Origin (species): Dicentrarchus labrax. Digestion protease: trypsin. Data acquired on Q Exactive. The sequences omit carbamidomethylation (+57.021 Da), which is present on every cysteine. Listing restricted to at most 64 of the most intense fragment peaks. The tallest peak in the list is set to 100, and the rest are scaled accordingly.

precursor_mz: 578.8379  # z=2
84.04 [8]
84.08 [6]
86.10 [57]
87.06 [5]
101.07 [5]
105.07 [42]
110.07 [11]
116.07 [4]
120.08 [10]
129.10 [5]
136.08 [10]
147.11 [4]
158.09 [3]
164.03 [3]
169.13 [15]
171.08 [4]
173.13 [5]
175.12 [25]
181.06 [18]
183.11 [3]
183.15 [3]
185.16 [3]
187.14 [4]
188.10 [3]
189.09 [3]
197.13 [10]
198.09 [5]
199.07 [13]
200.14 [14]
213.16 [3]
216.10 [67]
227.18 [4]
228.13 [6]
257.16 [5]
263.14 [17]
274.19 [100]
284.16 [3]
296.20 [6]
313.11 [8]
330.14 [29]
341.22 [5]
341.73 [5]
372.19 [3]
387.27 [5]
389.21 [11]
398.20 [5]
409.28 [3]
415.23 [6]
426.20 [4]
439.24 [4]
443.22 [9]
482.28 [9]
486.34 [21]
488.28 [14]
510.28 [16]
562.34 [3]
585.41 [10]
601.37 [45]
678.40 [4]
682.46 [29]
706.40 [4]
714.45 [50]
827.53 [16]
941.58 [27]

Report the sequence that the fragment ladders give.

The 2+ precursor at m/z 578.8379 corresponds to a neutral mass of 1155.661 Da.

Here is the y series, read from the C-terminus and starting from water plus a proton (19.018):
y1 175.12: +156.10 = R
y2 274.19: +99.07 = V
y3 389.21: +115.02 = D
y4 488.28: +99.07 = V
y5 601.37: +113.09 = L/I
y6 714.45: +113.08 = L/I
y7 827.53: +113.08 = L/I
y8 941.58: +114.05 = N
Spacing between the final y ion and MH+: 215.09 = a gap, perhaps N + T, or Q + S

b fragments, read from the N-terminus, starting with one proton (1.007):
b2 216.10: +215.09 = a gap, perhaps N + T, or Q + S
b3 330.14: +114.04 = N
b4 443.22: +113.08 = L/I

Combined: <gap 215.09>NLLLVDVR. These steps give only the mass of each gap. Each L may be isoleucine.

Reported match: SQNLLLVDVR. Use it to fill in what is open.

215.09: SQ, 215.091 by calculation
Calculated mass 1155.661 Da; observed 1155.661 Da.

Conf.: 0.99
Assignments: Imm-Q-NH3 (84.04); Imm-L/I (86.10); Imm-N (87.06); Imm-Q (101.07); y1-NH3+ (158.09); y1+ (175.12); int LV-CO (185.16); a2+ (188.10); b2-H2O+ (198.09); b2-NH3+ (199.07); int NL-CO (200.14); int LV (213.16); b2+ (216.10); int LL (227.18); int NL (228.13); y2-NH3+ (257.16); y2+ (274.19); b3-NH3+ (313.11); b3+ (330.14); int NLL (341.22); y3-NH3+ (372.19); y3+ (389.21); a4+ (415.23); b4-NH3+ (426.20); b4+ (443.22); y4+ (488.28); y5+ (601.37); y6+ (714.45); y7+ (827.53); y8+ (941.58)